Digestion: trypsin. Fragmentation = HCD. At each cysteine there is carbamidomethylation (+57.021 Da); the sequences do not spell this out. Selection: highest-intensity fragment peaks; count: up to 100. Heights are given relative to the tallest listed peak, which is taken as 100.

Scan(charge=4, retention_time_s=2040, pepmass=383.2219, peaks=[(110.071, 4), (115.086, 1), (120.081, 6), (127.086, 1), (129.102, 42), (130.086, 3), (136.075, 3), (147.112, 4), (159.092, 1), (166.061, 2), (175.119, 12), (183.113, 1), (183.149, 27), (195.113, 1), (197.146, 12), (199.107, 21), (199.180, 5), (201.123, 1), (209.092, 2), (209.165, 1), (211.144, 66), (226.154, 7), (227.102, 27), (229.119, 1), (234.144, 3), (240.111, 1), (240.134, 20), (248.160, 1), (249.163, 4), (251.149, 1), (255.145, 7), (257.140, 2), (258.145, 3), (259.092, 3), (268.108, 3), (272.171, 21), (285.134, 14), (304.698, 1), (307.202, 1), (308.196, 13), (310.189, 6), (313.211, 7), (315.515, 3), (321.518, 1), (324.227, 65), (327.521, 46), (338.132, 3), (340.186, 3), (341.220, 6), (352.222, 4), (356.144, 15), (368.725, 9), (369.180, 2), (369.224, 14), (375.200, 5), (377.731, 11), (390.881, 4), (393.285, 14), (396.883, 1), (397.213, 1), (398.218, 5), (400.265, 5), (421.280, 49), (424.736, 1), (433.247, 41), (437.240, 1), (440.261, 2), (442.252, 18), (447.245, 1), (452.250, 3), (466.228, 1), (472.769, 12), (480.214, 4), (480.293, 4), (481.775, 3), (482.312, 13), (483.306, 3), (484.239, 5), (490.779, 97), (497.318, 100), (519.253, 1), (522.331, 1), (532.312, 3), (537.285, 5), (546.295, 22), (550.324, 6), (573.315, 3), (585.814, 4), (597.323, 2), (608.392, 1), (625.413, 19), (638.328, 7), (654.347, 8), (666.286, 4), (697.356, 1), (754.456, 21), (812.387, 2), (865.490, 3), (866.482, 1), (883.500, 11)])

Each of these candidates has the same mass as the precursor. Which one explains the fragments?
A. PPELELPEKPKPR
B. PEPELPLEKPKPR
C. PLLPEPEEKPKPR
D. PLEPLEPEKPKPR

Candidate C: PLLPEPEEKPKPR. A count of matched b and y ions gives 11 for A, 10 for B, 17 for C and 15 for D.

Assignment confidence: 0.99
Labelled peaks: 175.119 (y1), 272.171 (y2), 400.265 (y3), 497.318 (y4), 249.163 (y4^2), 625.413 (y5), 313.211 (y5^2), 754.456 (y6), 377.731 (y6^2), 883.500 (y7), 442.252 (y7^2), 490.779 (y8^2), 327.521 (y8^3), 211.144 (b2), 324.227 (b3), 421.280 (b4), 550.324 (b5), 255.145 (y2-NH3), 480.293 (y4-NH3), 608.392 (y5-NH3), 304.698 (y5-NH3^2), 368.725 (y6-H2O^2), 865.490 (y7-H2O), 433.247 (y7-H2O^2), 481.775 (y8-H2O^2), 546.295 (y9-H2O^2), 532.312 (b5-H2O), 183.149 (a2), 393.285 (a4), 522.331 (a5), 199.107 (internal-PE-CO), 209.092 (internal-PE-H2O), 226.154 (internal-KP), 227.102 (internal-PE), 240.134 (internal-EK-H2O), 258.145 (internal-EK), 259.092 (internal-EE), 338.132 (internal-EPE-H2O), 340.186 (internal-LPE), 356.144 (internal-EPE), 437.240 (internal-LPEP), 484.239 (internal-PEEK)